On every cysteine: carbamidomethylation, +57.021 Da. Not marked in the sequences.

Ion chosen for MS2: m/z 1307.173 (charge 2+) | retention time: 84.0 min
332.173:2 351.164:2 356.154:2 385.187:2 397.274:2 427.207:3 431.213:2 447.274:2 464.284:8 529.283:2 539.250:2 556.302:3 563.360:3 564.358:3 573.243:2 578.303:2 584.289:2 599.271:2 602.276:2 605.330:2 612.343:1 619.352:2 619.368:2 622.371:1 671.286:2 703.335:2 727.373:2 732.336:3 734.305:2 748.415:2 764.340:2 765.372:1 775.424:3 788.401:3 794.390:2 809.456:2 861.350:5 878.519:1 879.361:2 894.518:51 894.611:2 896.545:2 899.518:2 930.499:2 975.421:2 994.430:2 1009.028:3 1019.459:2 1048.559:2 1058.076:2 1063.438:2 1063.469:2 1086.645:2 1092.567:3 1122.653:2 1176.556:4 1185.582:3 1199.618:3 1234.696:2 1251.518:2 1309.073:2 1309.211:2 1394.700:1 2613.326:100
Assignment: SE[Methyl]LSGNFENAILAMLDPPHVFAVK (0.35) / another sequence or form (0.65)
Marked peaks:
332.173 2 int PPH
351.164 2 n/a
356.154 2 n/a
385.187 2 n/a
397.274 2 n/a
427.207 3 n/a
431.213 2 b4
447.274 2 n/a
464.284 8 y4
529.283 2 n/a
539.250 2 n/a
556.302 3 n/a
563.360 3 y5
564.358 3 n/a
573.243 2 n/a
578.303 2 n/a
584.289 2 n/a
599.271 2 n/a
602.276 2 b6
605.330 2 n/a
612.343 1 n/a
619.352 2 n/a
619.368 2 n/a
622.371 1 n/a
671.286 2 n/a
703.335 2 n/a
727.373 2 n/a
732.336 3 n/a
734.305 2 n/a
748.415 2 n/a
764.340 2 n/a
765.372 1 n/a
775.424 3 n/a
788.401 3 n/a
794.390 2 n/a
809.456 2 n/a
861.350 5 b8-NH3
878.519 1 n/a
879.361 2 n/a
894.518 51 y8
894.611 2 n/a
896.545 2 n/a
899.518 2 n/a
930.499 2 n/a
975.421 2 b9-NH3
994.430 2 n/a
1009.028 3 n/a
1019.459 2 n/a
1048.559 2 n/a
1058.076 2 n/a
1063.438 2 n/a
1063.469 2 b10
1086.645 2 n/a
1092.567 3 n/a
1122.653 2 y10
1176.556 4 b11
1185.582 3 n/a
1199.618 3 n/a
1234.696 2 n/a
1251.518 2 n/a
1309.073 2 n/a
1309.211 2 n/a
1394.700 1 n/a
2613.326 100 precursor

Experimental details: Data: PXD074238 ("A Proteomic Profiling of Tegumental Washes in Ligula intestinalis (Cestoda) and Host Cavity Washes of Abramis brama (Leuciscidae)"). Digest: trypsin. Run on timsTOF Pro.